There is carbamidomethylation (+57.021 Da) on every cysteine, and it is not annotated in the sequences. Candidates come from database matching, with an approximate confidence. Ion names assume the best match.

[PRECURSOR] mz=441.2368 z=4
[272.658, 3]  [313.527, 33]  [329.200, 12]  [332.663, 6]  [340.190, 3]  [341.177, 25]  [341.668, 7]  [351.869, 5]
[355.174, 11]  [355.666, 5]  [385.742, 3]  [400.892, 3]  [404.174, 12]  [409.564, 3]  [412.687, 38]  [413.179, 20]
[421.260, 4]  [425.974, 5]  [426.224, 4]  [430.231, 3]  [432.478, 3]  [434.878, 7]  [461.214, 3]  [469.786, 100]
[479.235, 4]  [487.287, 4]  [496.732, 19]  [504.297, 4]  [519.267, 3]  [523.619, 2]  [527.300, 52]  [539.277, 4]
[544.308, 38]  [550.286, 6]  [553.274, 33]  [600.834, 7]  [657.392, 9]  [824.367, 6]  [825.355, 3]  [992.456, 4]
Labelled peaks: 469.786 (y9++); 527.300 (y10++); 544.308 (y5); 412.687 (b7++); 313.527 (y9+++); 553.274 (b10++); 496.732 (b9++); 329.200 (y6++); 404.174 (b7-NH3++); 355.174 (b6++); 657.392 (y6); 600.834 (y11++); 824.367 (b7); 550.286 (y15+++); 351.869 (y10+++); 992.456 (b9); 421.260 (y8++); 539.277 (b15+++); 487.287 (y4); 479.235 (b4); 461.214 (b8++); 272.658 (y5++); 400.892 (y11+++); 385.742 (y7++)
Best candidate: IHNNT(-18.01)FDPALIGDKPK - 90%
Chemical formula: C80H124N22O23
Monoisotopic mass: 1760.9210 Da
Mass error: -1.6 ppm
Matched intensity: 80%
From protein: MAP kinase-activating death domain protein (Madd, Q80U28)
Position in protein: 565-580
Precursor neutral mass: 1760.918 Da

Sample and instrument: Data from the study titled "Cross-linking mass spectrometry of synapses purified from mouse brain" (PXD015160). Sample: Mus musculus. Peptides were produced with trypsin as the protease. The mass spectrometer used was LTQ Orbitrap, with CID as the fragmentation method.